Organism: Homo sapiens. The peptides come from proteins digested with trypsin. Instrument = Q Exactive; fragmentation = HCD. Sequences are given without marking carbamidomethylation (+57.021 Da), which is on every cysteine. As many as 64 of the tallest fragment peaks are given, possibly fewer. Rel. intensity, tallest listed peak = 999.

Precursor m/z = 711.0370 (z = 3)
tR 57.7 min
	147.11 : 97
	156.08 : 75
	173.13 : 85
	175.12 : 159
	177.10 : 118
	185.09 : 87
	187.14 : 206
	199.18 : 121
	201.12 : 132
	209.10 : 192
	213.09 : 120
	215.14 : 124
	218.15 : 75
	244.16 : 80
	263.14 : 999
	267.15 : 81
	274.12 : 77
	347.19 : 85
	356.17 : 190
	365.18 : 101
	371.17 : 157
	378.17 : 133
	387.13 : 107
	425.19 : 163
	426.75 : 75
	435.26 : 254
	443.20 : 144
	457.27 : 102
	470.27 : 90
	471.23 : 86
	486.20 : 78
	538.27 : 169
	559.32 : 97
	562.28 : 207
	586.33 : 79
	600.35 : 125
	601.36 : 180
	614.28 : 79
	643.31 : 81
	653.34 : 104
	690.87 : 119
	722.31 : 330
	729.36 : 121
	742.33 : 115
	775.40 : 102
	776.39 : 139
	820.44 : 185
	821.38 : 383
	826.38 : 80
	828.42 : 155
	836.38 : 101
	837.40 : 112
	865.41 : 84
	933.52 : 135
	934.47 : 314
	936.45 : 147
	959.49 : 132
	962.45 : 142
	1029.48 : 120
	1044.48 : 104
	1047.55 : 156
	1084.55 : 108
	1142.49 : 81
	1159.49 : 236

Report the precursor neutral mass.
With 1.00728 as the proton mass, (m/z − 1.00728) × 3 = 2130.089 Da.

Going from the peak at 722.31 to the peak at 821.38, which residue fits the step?
Peak-to-peak difference 99.07; matches valine (V), residue mass 99.07.

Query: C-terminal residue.
Lysine (K).

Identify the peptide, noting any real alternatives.
TLKPECVQQLLVCSQEAK - almost certain

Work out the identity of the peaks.
y1 +K 147.11
y2 +A 218.15
y3 +E 347.19
y5 +SQ 562.28
y6 +C 722.31
y7 +V 821.38
y8 +L 934.47
y9 +L 1047.55
b2 +TL 215.14
b6 729.36
b6(2+) 365.18
b7 +V 828.42
b9 +QQ 1084.55
y2-17 201.12
y14-18(2+) 837.40
a2 187.14
internal-PEC 387.13
internal-PECV 486.20

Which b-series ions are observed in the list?
b2, b6, b7 and b9.

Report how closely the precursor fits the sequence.
Using the theoretical m/z of 711.0344, one obtains an error of +3.7 ppm.

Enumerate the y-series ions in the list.
y1, y2, y3, y5, y6, y7, y8 and y9.